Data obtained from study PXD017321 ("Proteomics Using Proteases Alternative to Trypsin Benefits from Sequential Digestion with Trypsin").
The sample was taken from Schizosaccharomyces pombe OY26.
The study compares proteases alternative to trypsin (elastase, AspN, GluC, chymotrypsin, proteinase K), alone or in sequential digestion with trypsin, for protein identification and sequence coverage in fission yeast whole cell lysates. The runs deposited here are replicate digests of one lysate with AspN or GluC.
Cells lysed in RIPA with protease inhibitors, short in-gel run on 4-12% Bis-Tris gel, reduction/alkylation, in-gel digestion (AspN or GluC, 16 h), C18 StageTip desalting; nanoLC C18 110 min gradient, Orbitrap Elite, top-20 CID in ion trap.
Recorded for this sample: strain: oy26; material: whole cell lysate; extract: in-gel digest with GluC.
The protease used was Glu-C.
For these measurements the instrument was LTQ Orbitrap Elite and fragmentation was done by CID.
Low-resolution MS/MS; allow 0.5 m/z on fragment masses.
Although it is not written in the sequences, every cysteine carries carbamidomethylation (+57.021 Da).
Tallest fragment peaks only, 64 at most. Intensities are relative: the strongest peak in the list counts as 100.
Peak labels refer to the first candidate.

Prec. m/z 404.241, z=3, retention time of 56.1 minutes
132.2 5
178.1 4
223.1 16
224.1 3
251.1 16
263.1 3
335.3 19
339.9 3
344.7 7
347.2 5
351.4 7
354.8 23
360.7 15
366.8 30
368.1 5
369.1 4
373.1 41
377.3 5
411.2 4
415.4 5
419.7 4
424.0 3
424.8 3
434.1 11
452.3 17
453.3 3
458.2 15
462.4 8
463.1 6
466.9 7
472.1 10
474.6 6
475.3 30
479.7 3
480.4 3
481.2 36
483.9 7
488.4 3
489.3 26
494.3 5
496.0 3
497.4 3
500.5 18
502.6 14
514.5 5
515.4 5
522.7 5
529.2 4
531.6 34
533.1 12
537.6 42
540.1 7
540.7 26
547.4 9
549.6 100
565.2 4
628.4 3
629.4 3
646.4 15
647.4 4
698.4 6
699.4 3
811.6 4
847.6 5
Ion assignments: y1 +L at 132.2, y2 +M at 263.1, y4 +RK at 547.4, y5 +V at 646.4, y8++ +NSL at 481.2, y9++ +I at 537.6, b2 +HI at 251.1, b4 +NS at 452.3, b8++ at 475.3, b9++ +M at 540.7, b9+++ at 360.7, y3-H2O at 373.1, b4-H2O at 434.1, b9-H2O++ at 531.6, a2 at 223.1, b4 isotope at 453.3
Leading candidate: HINSLVRKML
Match confidence: 99%
PTMs: none
Monoisotopic mass: 1209.7016 Da
Bond coverage: 7 of 9
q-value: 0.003
Source protein: Large ribosomal subunit protein uL30C (rpl701, O60143)
Organism: Schizosaccharomyces pombe
Order taken from the database: N3-S4, R7-K8